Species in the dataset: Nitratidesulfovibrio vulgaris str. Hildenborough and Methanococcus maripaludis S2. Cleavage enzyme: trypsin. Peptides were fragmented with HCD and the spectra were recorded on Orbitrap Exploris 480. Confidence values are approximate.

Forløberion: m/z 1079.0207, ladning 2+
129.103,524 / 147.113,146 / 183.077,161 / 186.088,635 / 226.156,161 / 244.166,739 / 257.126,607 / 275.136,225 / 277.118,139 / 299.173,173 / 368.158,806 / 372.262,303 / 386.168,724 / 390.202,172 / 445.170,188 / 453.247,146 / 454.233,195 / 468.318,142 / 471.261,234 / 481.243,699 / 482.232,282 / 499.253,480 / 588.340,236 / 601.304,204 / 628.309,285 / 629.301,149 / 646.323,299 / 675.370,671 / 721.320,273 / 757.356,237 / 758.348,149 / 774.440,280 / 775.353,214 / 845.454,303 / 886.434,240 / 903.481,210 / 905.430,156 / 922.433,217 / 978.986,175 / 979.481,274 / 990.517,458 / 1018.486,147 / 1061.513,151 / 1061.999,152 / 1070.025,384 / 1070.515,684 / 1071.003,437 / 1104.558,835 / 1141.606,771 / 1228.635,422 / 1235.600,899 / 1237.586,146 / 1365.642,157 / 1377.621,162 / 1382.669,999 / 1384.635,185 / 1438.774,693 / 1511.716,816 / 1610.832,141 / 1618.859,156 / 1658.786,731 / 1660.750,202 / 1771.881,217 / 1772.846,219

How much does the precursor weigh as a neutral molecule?
2156.027 Da. Working: subtract the proton mass 1.00728 from the m/z, then multiply by 2.

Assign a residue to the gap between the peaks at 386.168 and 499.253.
It works out to 113.085, which fits leucine or isoleucine (L/I) (residue mass 113.084).

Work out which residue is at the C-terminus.
Residue: lysine (K).

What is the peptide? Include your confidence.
{"EAGQLFEFMNSEVSSEKPK": "99%"}

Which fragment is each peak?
{"y1-H2O": 129.103, "y1": 147.113, "b2-H2O": 183.077, "internal GQ": 186.088, "y2-H2O": 226.156, "y2": 244.166, "internal AGQ": 257.126, "internal FE": 277.118, "internal GQL": 299.173, "b4-H2O": 368.158, "y3": 372.262, "b4": 386.168, "internal LFE": 390.202, "a5": 471.261, "b5-H2O": 481.243, "b5-NH3": 482.232, "b5": 499.253, "y5": 588.340, "b6-H2O": 628.309, "b6-NH3": 629.301, "b6": 646.323, "y6": 675.370, "b7-H2O": 757.356, "y7": 774.440, "y15++": 886.434, "y8": 903.481, "b8": 922.433, "y9": 990.517, "y10": 1104.558, "y11": 1235.600, "y12-NH3": 1365.642, "y12": 1382.669, "y13": 1511.716, "y14": 1658.786}

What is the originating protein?
Ornithine cyclodeaminase (MMP1218, Q6LXX7, Methanococcus maripaludis), residues 164 to 182.

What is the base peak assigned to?
m/z 1382.669: y12, the last 12 residues (FMNSEVSSEKPK), charge 1+.

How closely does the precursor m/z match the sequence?
Taking 1079.0121 as the calculated m/z, the error equals +8.0 ppm.

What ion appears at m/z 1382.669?
Ion: y12. m/z: 1382.669. Corresponds to the last 12 residues (FMNSEVSSEKPK), charge 1+.